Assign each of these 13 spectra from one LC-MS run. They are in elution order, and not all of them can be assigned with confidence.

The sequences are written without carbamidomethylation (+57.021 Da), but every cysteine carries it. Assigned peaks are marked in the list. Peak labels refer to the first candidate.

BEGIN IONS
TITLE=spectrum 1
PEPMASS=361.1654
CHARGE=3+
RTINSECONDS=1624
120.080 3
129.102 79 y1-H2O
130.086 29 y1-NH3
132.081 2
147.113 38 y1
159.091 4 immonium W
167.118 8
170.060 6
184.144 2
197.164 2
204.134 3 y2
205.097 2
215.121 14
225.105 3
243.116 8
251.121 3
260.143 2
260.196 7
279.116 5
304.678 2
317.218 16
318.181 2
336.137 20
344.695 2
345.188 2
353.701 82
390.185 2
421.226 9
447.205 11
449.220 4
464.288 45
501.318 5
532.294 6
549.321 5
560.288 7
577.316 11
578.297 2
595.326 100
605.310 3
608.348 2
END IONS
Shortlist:
  WADKMMDGK (strong)
PTMs: none; Monoisotopic mass: 1080.4732 Da; Error: +1.0 ppm; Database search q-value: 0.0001; Protein match: Apolipoprotein M (A0A8P4KDX2)

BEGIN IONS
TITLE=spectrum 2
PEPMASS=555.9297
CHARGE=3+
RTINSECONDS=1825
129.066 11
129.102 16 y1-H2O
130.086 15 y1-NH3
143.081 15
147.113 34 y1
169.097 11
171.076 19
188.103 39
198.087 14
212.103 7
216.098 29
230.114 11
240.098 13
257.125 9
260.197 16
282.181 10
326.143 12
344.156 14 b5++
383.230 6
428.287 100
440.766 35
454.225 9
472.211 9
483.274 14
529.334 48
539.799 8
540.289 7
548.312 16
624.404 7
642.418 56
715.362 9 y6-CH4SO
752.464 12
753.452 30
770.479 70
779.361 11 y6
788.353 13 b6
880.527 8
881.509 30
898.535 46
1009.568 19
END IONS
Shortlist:
  CLRPCTVNEELM[+15.9949]K (strong)
PTMs: oxidation on M12; Monoisotopic mass: 1664.7684 Da; Error: -0.7 ppm; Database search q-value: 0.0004; Protein match: Sushi domain-containing protein (A0A8C4NNZ1)

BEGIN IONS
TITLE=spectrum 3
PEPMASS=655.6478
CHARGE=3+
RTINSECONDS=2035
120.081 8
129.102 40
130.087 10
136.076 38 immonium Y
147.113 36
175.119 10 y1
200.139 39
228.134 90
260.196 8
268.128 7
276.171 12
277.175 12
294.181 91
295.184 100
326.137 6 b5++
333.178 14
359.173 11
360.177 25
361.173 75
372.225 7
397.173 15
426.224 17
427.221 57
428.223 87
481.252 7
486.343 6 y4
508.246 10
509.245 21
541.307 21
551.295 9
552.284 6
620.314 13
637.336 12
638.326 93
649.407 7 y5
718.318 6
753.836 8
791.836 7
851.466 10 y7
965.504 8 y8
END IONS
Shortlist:
  M[+15.9949]QHHTVSYNSDYLVVR (strong)
PTMs: oxidation on M1; Monoisotopic mass: 1963.9210 Da; Error: +0.3 ppm; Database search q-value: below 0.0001; Protein match: protein-glutamine gamma-glutamyltransferase (f13a1b, A0A8C4F060)

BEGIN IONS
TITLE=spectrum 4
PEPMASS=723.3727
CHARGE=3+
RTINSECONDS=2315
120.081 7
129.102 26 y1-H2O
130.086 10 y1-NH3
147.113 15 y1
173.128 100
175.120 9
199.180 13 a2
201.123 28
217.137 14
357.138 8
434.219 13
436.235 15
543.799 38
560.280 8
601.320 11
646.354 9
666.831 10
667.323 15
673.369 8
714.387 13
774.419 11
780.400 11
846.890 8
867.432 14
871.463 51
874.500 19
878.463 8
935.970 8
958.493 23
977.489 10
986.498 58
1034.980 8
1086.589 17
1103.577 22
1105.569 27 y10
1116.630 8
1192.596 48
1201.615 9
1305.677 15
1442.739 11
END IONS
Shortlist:
  LLGTHTTHTTDM[+15.9949]EIAGLNVK (weak)

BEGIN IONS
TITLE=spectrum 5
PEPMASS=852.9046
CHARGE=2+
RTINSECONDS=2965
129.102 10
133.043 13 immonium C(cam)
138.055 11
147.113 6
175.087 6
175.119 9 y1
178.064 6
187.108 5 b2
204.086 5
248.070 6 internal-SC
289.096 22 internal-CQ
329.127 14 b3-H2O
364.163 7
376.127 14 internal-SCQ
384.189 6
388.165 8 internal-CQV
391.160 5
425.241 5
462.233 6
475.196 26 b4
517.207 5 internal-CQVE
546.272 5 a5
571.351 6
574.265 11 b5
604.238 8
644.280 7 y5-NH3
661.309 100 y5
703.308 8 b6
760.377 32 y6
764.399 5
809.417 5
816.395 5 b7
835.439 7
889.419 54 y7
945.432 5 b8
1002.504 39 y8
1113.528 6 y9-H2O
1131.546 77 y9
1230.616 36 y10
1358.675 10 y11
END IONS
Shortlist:
  VSCQVEIEVPQTCR (very strong)
PTMs: only the fixed ones; Monoisotopic mass: 1703.7971 Da; Error: -1.4 ppm; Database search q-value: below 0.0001; Protein match: Apolipoprotein Ba (apoba, A0A8C4DSJ0)

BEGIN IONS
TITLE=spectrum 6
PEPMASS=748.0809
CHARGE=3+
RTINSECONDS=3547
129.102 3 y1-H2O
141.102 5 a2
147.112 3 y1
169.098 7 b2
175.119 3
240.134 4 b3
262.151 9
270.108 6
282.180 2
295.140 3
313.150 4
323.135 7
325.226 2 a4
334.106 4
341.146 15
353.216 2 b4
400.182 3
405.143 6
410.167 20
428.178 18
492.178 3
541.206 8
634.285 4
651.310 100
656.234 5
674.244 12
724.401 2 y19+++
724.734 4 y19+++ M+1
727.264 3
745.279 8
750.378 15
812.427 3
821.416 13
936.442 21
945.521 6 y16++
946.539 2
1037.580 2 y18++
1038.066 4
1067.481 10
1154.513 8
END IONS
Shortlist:
  APAIVCVKKDNTIDCIIAIK (weak)

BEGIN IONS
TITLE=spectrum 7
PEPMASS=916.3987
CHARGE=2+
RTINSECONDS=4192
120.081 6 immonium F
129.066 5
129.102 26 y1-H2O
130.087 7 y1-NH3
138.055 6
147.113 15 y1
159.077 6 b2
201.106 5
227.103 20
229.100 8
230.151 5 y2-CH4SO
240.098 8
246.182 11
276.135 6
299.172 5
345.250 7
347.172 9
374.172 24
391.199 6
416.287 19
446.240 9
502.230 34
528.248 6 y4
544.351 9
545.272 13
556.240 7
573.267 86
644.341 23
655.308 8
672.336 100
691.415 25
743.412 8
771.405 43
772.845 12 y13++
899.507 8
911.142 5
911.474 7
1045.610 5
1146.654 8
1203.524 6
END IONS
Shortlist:
  TGEPMLQESMAEFSM[+15.9949]K (moderate)
  TGEPMLQESM[+15.9949]AEFSMK (very weak)
The doubt is over which residue is modified.
Protein match: Serpin peptidase inhibitor, clade G (C1 inhibitor), member 1 (serping1, A0A8C4IUI1)

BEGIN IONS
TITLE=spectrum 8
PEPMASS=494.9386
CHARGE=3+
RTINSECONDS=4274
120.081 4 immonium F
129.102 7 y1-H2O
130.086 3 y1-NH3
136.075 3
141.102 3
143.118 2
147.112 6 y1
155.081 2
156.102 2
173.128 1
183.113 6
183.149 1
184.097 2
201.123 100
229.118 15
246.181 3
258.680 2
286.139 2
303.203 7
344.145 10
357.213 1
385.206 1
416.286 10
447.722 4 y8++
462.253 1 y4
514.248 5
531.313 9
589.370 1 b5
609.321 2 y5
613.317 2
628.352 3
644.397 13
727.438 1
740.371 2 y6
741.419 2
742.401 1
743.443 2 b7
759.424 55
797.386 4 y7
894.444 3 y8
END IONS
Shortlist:
  FKTVLPGMFDSLK (strong)
PTMs: none; Monoisotopic mass: 1481.7952 Da; Error: -0.8 ppm; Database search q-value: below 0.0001; Protein match: LRRCT domain-containing protein (A0A8P4KES8)
Another precursor seems to contribute: DLDLDLGVK/2 at m/z 494.27, with b2 229.118, y2 246.181, y3 303.203, b3 344.145, y4 416.286, y5 531.313, y6 644.397, y7 759.424

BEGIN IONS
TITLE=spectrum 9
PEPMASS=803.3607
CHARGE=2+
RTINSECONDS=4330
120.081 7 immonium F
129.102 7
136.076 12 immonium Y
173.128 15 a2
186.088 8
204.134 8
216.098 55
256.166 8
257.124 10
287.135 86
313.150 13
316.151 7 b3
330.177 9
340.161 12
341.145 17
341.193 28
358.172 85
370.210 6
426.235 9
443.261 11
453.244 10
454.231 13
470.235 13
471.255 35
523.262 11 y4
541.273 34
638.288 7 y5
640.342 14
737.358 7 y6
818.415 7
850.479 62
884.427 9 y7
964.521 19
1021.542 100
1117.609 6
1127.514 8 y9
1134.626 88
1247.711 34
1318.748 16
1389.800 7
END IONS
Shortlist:
  SLDYNEFVDYANR (strong)
PTMs: none; Monoisotopic mass: 1604.7107 Da; Error: -2.4 ppm; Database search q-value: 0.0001; Protein match: Vitellogenin domain-containing protein (apobb.1, A0A8C4GX89)

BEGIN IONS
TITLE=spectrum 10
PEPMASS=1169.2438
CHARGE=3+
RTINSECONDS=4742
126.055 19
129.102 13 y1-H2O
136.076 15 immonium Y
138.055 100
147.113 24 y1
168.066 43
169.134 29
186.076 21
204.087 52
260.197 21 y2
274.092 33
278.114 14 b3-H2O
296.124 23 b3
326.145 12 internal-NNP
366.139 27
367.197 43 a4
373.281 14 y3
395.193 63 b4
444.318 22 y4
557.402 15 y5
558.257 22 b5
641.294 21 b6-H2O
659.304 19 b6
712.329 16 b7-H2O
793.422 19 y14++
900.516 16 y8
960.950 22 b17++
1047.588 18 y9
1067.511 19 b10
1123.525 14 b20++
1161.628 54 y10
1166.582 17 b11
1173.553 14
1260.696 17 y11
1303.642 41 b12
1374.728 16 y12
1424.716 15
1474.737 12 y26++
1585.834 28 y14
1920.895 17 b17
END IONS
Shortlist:
  [-17.0265]-QSPVYTASIHVHPEYNNPNNVNFNNDIALIK (very strong)
PTMs: cyclisation to pyroglutamate on the N-terminus; Monoisotopic mass: 3504.7062 Da; Error: +1.0 ppm; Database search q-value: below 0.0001

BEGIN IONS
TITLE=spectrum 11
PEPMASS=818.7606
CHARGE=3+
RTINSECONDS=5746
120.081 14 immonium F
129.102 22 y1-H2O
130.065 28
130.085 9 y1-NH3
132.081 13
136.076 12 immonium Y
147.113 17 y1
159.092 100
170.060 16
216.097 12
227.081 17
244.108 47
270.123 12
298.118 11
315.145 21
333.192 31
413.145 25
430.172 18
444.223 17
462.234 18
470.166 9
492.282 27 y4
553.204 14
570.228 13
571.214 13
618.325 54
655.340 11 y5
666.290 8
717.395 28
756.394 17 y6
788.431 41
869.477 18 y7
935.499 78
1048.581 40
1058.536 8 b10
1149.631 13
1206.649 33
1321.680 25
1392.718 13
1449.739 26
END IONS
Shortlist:
  IKDDIDISTGLGDEILTYPFTK (strong)
PTMs: none; Monoisotopic mass: 2453.2577 Da; Error: +0.9 ppm; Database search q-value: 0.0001; Protein match: EGF-like domain-containing protein (LOC127374539, A0A8C4H5Z3)
Another precursor seems to contribute: WGADGTIFAVGVEWK/2 at m/z 818.41, with b2 244.108, b3 315.145, y2 333.192, b4 430.172, y3 462.234, y5 618.325, y6 717.395, y7 788.431, y8 935.499, y9 1048.581, y10 1149.631, y11 1206.649, y12 1321.680, y13 1392.718, y14 1449.739

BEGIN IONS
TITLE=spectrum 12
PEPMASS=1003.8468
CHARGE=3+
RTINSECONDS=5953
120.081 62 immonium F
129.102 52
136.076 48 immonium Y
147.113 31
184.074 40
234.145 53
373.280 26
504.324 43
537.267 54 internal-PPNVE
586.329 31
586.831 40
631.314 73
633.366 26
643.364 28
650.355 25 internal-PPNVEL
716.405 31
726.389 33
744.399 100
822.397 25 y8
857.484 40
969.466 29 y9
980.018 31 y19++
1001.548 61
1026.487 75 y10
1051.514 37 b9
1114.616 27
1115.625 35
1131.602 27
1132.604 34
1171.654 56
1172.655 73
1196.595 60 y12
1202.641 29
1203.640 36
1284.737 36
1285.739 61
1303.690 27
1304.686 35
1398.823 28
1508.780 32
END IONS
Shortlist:
  YIICTESALPPNVELLGLGFDVTSGTSR (weak)
Another precursor seems to contribute: RIATMSILDIGLLTGFTANTNDLNLLSK/3 at m/z 1002.56, with y1 147.113, y2 234.145, b9 1001.548, y10 1131.602, b11 1171.654, y11 1202.641, b12 1284.737, y12 1303.690

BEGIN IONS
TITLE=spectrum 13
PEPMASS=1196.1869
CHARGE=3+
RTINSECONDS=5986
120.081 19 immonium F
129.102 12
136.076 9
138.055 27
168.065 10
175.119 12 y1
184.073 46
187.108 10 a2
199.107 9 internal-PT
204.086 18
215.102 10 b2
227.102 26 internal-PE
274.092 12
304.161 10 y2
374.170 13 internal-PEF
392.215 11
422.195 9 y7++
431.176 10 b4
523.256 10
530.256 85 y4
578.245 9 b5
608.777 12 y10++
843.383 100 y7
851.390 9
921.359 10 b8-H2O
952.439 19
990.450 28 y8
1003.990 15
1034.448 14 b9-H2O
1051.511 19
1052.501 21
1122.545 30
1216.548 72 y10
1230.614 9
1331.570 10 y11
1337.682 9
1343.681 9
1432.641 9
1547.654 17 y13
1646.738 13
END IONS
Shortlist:
  DVSEFMETLLNDCSGEIVDTDPEFPTDPEER (strong)
PTMs: only the fixed ones; Monoisotopic mass: 3585.5287 Da; Error: +2.8 ppm; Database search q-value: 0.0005; Protein match: Apolipoprotein Ba (apoba, A0A8C4DSJ0)

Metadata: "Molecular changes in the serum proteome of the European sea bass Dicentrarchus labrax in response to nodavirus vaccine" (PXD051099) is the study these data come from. The sample was prepared from Dicentrarchus labrax. Serum proteins run briefly into SDS-PAGE, excised as a single band, trypsin digested; peptides separated by reverse-phase nanoLC (Vanquish Neo) and analysed label-free on an Orbitrap Exploris 480. The sample: material: blood serum. enzyme=trypsin. Instrument: Orbitrap Exploris 480.